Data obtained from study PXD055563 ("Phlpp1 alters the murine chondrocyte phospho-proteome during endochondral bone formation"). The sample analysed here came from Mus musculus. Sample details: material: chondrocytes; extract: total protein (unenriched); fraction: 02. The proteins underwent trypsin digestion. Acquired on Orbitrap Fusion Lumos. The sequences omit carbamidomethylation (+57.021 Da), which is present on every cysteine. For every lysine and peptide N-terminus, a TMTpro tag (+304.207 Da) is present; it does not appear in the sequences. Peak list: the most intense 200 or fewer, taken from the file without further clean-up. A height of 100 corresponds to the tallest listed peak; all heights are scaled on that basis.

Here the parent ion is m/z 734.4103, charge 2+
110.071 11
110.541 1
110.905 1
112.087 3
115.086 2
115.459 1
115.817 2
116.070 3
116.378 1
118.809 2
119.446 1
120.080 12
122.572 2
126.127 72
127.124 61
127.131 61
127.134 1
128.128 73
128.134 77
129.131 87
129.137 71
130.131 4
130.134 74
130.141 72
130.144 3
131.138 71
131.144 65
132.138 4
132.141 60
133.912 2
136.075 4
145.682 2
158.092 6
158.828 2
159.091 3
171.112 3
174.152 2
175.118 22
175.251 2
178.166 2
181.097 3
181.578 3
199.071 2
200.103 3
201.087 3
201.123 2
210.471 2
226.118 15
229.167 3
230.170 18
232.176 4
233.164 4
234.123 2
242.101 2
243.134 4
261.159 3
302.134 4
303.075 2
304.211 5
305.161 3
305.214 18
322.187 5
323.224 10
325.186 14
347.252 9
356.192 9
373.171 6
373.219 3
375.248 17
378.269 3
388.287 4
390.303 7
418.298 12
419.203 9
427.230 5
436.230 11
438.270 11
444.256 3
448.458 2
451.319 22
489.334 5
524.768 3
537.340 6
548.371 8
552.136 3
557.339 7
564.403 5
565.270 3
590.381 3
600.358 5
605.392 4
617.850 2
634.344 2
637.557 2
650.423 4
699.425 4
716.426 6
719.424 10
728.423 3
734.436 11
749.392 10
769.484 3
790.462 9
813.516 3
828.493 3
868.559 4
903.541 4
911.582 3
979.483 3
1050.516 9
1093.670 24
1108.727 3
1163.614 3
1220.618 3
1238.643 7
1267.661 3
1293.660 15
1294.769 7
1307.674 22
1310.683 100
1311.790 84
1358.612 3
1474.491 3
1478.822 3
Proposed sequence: IATEAIENFR
Match confidence: confident
Modified residues: only the fixed ones
Elemental formula: C59[13C]7H107N15[15N]2O20
Matched intensity: 62%
Backbone bonds with an ion: 9 of 9
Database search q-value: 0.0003
Precursor neutral mass: 1466.806 Da
Ions assigned: 112.087 = immonium R-NH3, 120.080 = immonium F, 126.127 = reporter, 127.124 = reporter, 127.131 = reporter, 127.134 = reporter, 128.128 = reporter, 128.134 = reporter, 129.131 = reporter, 129.137 = reporter, 130.131 = reporter, 130.134 = reporter, 130.141 = reporter, 130.144 = reporter, 131.138 = reporter, 131.144 = reporter, 132.138 = reporter, 132.141 = reporter, 158.092 = y1-NH3, 175.118 = y1, 305.161 = y2-NH3, 305.214 = intact tag, 322.187 = y2, 390.303 = a1, 418.298 = b1, 419.203 = y3-NH3, 436.230 = y3, 489.334 = b2, 565.270 = y4, 590.381 = b3, 719.424 = b4, 749.392 = y6, 790.462 = b5, 903.541 = b6, 979.483 = y8, 1050.516 = y9
Another precursor seems to contribute: APQVLVLAPTR [z=2] - 373.219 = y3, 444.256 = y4, 557.339 = y5, 813.516 = b5, 868.559 = y8, 1093.670 = y10